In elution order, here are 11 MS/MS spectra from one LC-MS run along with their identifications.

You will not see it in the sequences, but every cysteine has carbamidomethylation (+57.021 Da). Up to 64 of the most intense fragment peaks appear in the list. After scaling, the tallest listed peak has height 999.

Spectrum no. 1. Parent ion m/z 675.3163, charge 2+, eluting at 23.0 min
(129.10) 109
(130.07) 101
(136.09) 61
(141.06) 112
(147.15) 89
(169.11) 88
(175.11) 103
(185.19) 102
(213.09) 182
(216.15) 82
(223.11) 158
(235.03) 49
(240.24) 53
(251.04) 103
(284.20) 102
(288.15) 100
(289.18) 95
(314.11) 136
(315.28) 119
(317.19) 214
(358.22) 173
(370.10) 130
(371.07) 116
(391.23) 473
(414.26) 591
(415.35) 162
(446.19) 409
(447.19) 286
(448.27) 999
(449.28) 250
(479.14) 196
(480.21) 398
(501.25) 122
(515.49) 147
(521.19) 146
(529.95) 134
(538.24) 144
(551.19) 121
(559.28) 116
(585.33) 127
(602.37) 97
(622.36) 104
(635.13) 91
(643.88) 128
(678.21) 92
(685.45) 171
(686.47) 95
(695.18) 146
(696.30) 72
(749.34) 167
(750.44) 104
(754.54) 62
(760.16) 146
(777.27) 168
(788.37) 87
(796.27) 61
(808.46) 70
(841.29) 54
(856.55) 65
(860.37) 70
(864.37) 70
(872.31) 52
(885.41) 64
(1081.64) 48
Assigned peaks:
ion	m/z
y1	147.15
y5	551.19
y7	749.34
y8	864.37
b2	169.11
b3	284.20
y1-H2O	129.10
a2	141.06
y7 13C	750.44
Best candidate: APDTTDPTVSAM[+15.9949]K 0.90
Molecular formula: C55H92N14O23S; Backbone bonds with an ion: 6 of 12; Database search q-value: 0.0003; Order not shown by the fragments: A1-P2, P7-T8, V9-M12

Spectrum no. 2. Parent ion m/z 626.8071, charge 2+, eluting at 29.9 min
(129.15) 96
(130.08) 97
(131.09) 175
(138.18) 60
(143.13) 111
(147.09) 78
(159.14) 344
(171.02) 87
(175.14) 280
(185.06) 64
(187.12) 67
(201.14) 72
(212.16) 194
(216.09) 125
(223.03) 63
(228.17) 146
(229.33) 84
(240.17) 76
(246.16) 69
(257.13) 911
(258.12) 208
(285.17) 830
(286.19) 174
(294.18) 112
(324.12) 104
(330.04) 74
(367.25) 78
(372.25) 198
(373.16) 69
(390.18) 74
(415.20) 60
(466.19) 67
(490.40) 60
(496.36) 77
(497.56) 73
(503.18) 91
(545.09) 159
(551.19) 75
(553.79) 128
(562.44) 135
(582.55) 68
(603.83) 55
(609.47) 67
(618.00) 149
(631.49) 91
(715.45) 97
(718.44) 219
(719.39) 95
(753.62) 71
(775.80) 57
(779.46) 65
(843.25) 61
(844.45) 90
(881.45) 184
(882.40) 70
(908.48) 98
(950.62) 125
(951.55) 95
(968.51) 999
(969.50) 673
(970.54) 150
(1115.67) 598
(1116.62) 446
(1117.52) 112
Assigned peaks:
ion	m/z
y1	175.14
y3	390.18
y5	631.49
y6	718.44
y7	881.45
y8	968.51
y9	1115.67
b2	285.17
b3	372.25
a2	257.13
prec-H2O++	618.00
y6 13C	719.39
y7 13C	882.40
y8 13C	969.50
y9 13C	1116.62
Best candidate: HFSYSQLSQR 0.99
Molecular formula: C55H81N17O17; Backbone bonds with an ion: 7 of 9; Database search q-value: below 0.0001; Order not shown by the fragments: Q6-L7, S8-Q9

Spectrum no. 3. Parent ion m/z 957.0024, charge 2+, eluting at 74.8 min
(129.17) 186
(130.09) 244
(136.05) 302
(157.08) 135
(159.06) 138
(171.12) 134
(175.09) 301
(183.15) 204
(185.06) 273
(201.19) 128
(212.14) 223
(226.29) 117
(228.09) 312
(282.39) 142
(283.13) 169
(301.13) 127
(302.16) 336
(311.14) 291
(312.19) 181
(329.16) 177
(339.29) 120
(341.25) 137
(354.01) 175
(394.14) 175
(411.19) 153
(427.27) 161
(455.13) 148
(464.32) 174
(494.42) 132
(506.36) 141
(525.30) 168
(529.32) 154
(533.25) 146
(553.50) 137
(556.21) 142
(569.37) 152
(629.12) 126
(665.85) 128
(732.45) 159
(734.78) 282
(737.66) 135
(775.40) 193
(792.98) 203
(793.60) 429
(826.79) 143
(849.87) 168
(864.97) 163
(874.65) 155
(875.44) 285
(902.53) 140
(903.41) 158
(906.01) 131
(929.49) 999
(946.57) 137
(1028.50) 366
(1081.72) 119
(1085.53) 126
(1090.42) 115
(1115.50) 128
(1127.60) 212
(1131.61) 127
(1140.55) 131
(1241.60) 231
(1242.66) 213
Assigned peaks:
ion	m/z
y1	175.09
y5	533.25
y9	929.49
y10	1028.50
y11	1127.60
y12	1241.60
b2	201.19
y1-H2O	157.08
b2-H2O	183.15
a4	329.16
y12 13C	1242.66
Best candidate: EAGVTTLNVVPIGETAADR 0.90
Molecular formula: C81H137N23O30; Backbone bonds with an ion: 7 of 18; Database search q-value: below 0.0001; Order not shown by the fragments: E1-A2, G3-L7, P11-E14, T15-D18

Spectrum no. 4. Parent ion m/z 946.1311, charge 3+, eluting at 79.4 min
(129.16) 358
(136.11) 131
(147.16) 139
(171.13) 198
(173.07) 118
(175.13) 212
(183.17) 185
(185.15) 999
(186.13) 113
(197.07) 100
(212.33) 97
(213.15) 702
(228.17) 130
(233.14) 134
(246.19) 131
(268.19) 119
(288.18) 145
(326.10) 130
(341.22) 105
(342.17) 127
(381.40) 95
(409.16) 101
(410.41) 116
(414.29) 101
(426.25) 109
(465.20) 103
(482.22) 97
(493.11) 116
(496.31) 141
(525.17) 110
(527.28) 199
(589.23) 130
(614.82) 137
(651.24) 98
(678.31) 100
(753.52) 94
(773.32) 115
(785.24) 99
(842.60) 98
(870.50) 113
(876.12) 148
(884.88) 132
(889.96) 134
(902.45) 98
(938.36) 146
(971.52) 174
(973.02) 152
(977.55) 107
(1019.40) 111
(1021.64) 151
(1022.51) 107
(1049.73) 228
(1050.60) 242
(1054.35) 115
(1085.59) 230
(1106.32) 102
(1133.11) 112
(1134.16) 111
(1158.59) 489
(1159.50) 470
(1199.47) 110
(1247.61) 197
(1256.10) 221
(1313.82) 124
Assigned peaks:
ion	m/z
y1	147.16
y2	246.19
y3	409.16
y4	496.31
y10	1158.59
y18++	977.55
y20++	1049.73
y23++	1199.47
y25++	1256.10
b2	213.15
b3	326.10
y1-H2O	129.16
y2-H2O	228.17
a2	185.15
imm. Y	136.11
Best candidate: LVLGGNNAGSGTGFGTFKPSEFSDSYVK 0.90
Molecular formula: C127H190N32O42; Backbone bonds with an ion: 10 of 27; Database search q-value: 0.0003; Order not shown by the fragments: L1-V2, N6-A8, G9-S10, G11-K18, P19-D24

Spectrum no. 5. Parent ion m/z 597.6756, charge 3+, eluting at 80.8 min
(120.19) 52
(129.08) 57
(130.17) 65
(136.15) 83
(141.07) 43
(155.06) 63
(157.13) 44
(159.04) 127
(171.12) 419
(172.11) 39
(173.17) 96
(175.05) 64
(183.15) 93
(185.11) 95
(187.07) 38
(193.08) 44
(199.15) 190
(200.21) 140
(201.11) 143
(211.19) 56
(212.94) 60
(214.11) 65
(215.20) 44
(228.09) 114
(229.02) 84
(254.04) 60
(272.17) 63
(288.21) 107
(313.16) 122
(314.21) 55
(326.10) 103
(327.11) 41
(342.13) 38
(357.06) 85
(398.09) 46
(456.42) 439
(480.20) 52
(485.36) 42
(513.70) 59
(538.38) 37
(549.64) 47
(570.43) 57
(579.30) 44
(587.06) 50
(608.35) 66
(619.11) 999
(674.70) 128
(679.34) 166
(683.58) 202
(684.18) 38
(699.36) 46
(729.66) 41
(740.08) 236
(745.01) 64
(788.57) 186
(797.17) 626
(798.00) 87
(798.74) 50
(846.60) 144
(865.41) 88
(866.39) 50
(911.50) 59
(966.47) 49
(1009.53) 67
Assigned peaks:
ion	m/z
y1	175.05
y2	272.17
y4	485.36
y8	911.50
y8++	456.42
y9++	513.70
y10++	570.43
y11++	619.11
y12++	683.58
y13++	740.08
y14++	797.17
y15++	846.60
b2	199.15
b3	313.16
a2	171.12
y12-H2O++ or y12-NH3++	674.70
Best candidate: VVNLEPIDLAELGRPR 0.99
Molecular formula: C79H135N23O24; Backbone bonds with an ion: 11 of 15; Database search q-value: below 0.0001; Order not shown by the fragments: L9-L12, G13-R14

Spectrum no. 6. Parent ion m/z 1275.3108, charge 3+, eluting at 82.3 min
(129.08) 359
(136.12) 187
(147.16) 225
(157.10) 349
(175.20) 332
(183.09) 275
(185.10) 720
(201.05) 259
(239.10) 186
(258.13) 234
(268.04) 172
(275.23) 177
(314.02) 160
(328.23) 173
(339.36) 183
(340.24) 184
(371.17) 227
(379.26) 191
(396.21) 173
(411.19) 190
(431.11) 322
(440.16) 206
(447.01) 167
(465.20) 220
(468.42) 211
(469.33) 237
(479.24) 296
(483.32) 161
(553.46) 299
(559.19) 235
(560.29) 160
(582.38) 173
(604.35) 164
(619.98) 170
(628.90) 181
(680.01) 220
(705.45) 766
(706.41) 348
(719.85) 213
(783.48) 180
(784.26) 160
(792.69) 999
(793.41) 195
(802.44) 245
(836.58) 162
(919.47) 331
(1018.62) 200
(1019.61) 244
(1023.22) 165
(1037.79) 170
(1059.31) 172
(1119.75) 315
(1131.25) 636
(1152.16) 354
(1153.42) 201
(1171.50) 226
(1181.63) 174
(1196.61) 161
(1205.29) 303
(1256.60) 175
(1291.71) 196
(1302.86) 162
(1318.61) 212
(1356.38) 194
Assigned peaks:
ion	m/z
y1	147.16
y2	275.23
y4	479.24
y6	705.45
y8	919.47
y9	1018.62
y11	1256.60
y11++	628.90
y14++	792.69
y21++	1205.29
y31+++	1152.16
b2	185.10
b3	314.02
b4	371.17
y1-H2O	129.08
y2-NH3	258.13
a2	157.10
y10 or y30+++	1119.75
y6 13C	706.41
Best candidate: LAEGPIAESFVEGDRNPPVFDPETHTVTLPEGFKK 0.90
Molecular formula: C173H263N43O55; Backbone bonds with an ion: 12 of 34; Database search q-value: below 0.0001; Order not shown by the fragments: L1-A2, P5-D14, R15-D21, P22-T24, H25-T26, T28-L29, P30-E31, G32-F33

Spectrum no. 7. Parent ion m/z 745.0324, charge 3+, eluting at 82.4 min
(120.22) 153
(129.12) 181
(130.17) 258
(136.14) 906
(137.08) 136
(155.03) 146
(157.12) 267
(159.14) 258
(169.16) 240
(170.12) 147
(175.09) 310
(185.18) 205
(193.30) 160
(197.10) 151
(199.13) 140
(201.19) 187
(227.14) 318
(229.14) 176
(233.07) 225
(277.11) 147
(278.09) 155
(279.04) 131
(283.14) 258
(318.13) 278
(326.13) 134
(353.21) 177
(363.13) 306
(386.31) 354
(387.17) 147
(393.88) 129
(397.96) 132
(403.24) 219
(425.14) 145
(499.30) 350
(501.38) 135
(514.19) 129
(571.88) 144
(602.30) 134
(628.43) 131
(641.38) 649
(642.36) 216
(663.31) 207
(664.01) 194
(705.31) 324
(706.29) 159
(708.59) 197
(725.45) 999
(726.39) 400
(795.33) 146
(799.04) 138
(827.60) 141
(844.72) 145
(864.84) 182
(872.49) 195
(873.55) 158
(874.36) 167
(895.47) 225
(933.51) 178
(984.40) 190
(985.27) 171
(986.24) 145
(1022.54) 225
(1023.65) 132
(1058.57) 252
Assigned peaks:
ion	m/z
y1	175.09
y4	386.31
y5	499.30
y6	628.43
y7	725.45
y7++	363.13
y9	895.47
y10	1058.57
y18++	933.51
b6	663.31
y1-H2O	157.12
b9-H2O	874.36
a2	283.14
imm. Y	136.14
imm. W	159.14
y7 13C	726.39
Best candidate: FYGSAHAGTWPYGLPELPGGR 0.90
Molecular formula: C105H145N27O28; Backbone bonds with an ion: 9 of 20; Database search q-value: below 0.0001; Order not shown by the fragments: F1-G3, S4-H6, A7-P11, G13-L14, P18-G20

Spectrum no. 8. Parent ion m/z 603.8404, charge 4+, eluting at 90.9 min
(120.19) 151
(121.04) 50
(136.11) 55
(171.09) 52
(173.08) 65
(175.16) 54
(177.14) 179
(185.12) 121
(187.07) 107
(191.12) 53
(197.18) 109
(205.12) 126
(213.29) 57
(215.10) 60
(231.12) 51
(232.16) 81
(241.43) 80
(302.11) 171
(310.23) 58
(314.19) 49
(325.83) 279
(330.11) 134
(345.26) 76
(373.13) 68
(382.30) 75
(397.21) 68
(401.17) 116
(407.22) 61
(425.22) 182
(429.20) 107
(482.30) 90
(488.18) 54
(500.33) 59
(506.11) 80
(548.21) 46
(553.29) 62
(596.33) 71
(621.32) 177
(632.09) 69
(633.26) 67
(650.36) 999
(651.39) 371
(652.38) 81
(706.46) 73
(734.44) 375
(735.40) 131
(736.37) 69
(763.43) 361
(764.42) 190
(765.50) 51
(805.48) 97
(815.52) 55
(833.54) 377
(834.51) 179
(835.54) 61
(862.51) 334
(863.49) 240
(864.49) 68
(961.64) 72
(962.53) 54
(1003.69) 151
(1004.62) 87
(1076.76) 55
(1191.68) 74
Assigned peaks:
ion	m/z
y1	175.16
y2	232.16
y3	345.26
y4	482.30
y5	553.29
y6	650.36
y6++	325.83
y7	763.43
y7++	382.30
y8	862.51
y9	961.64
y10	1076.76
y11	1191.68
y11++	596.33
y12++	632.09
b4	425.22
b4++	213.29
b6	621.32
b7	734.44
b8	833.54
b10	1003.69
y2-NH3	215.10
b4-H2O	407.22
b8-H2O	815.52
a7	706.46
a8	805.48
imm. F	120.19
y6 13C	651.39
b7 13C	735.40
y7 13C	764.42
b8 13C	834.51
y9 13C	962.53
b10 13C	1004.62
Best candidate: SISHPVLVIGFADDVVLPAHLGR 0.99
Molecular formula: C111H178N30O30; Backbone bonds with an ion: 17 of 22; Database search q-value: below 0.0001; Order not shown by the fragments: S1-H4, P5-V6, I9-G10

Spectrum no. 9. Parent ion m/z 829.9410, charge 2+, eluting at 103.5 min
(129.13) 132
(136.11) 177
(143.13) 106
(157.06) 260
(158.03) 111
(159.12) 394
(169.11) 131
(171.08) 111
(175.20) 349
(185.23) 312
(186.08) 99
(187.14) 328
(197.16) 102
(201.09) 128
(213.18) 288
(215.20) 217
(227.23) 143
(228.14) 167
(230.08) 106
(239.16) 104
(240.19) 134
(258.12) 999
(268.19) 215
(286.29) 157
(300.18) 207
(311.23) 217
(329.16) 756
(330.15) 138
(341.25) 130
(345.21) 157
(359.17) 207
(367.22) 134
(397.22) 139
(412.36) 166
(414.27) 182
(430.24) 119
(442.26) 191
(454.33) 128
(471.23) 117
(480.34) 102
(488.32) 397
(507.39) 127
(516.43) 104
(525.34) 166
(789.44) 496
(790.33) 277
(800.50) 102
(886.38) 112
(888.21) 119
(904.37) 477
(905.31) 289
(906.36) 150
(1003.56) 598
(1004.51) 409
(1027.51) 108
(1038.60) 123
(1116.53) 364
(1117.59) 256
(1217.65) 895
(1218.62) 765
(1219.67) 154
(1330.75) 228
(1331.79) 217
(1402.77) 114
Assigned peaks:
ion	m/z
y1	175.20
y3	359.17
y4	488.32
y6	789.44
y7	904.37
y8	1003.56
y9	1116.53
y10	1217.65
y11	1330.75
b3	258.12
b4	329.16
b5	442.26
y1-H2O	157.06
y2-H2O	228.14
y3-H2O	341.25
y4-NH3	471.23
b3-H2O	240.19
b4-H2O	311.23
b6-H2O	525.34
b10-H2O	1038.60
a3	230.08
a5	414.27
y6 13C	790.33
y7 13C	905.31
y8 13C	1004.51
y9 13C	1117.59
y10 13C	1218.62
y11 13C	1331.79
Best candidate: TGVAITLVDWDELAR 0.99
Molecular formula: C74H119N19O24; Backbone bonds with an ion: 10 of 14; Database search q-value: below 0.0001; Order not shown by the fragments: T1-V3, W10-D11, L13-A14

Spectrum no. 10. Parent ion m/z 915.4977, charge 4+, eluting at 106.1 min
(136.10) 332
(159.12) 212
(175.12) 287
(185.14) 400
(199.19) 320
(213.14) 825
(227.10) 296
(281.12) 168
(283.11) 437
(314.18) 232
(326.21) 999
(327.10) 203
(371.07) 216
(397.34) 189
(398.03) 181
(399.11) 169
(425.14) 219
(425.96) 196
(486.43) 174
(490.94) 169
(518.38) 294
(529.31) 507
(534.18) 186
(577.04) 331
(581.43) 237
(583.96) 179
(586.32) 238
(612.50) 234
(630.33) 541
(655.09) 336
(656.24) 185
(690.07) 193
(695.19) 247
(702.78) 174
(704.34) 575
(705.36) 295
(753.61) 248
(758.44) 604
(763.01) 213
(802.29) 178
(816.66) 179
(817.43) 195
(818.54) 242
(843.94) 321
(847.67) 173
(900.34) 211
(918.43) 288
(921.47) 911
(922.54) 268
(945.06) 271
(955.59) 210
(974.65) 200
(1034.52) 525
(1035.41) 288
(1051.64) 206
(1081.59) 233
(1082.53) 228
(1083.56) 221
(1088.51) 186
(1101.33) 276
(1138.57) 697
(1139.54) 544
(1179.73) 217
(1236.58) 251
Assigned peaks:
ion	m/z
y1	175.12
y5	529.31
y6	630.33
y7	758.44
y8	921.47
y9	1034.52
y28+++	974.65
b2	213.14
b3	326.21
a2	185.14
a4	397.34
imm. Y	136.10
y9 13C	1035.41
Best candidate: LVIVPESIAGSPDDLHALLVSEGVNVLYQTPSAVR 0.90
Molecular formula: C164H268N42O52; Backbone bonds with an ion: 9 of 34; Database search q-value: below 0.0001; Order not shown by the fragments: L1-V2, V4-S7, I8-V26, P31-V34

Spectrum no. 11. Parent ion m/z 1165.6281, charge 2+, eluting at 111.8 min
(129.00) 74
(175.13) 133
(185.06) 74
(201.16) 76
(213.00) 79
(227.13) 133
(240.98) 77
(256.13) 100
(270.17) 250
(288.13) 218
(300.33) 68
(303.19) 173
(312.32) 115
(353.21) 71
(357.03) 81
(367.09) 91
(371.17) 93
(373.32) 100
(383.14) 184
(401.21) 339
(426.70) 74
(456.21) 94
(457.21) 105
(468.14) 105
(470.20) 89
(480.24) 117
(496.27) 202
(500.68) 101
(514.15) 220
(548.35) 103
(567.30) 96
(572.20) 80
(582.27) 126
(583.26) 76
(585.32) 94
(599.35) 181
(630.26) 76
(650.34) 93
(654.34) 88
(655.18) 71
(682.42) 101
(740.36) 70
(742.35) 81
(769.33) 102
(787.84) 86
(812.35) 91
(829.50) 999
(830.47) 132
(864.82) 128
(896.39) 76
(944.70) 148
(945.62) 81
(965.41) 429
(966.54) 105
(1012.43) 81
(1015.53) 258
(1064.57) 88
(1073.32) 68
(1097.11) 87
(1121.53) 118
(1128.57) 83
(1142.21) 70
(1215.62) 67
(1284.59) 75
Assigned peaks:
ion	m/z
y1	175.13
y4	548.35
y7	829.50
y9	1015.53
y10	1128.57
y11	1215.62
y17++	965.41
b5	514.15
b7	742.35
b4-H2O	383.14
b5-H2O	496.27
a6	585.32
y2-H2O or b3-H2O	270.17
y2 or b3	288.13
b4 or y3	401.21
y7 13C	830.47
Best candidate: TSVLIVEDEESLADPLAFLLR 0.98
Molecular formula: C105H172N24O35; Backbone bonds with an ion: 9 of 20; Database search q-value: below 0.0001; Order not shown by the fragments: T1-L4, V6-E7, D8-E10, A13-D14, P15-A17, F18-L20

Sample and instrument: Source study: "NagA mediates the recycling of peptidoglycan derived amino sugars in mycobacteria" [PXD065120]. Species: Mycolicibacterium smegmatis. Sample details: material: whole cells; medium: Middlebrook 7H9; time: mid-exponential phase (OD600 0.8); genotype: nagA deletion mutant. Proteins were cut into peptides with trypsin. The instrument in this experiment was Orbitrap Fusion. Fragments were measured at unit resolution, so match them within 0.5 m/z.